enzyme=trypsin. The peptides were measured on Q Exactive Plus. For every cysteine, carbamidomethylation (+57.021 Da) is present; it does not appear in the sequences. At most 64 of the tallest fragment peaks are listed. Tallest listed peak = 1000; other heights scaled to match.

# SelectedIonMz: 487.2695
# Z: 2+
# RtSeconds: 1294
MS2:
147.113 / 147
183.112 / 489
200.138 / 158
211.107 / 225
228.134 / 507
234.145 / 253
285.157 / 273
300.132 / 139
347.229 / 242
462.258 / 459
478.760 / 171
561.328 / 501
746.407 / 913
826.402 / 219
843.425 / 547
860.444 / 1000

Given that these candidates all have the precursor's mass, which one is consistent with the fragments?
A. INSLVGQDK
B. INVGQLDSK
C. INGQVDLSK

Answer: C

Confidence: secure, 99%
Ion assignments: 147.113 y1+; 200.138 a2+; 211.107 b2-NH3+; 228.134 b2+; 234.145 y2+; 285.157 b3+; 300.132 internal NGQ; 347.229 y3+; 462.258 y4+; 478.760 precursor-NH3++; 561.328 y5+; 746.407 y7+; 843.425 y8-NH3+; 860.444 y8+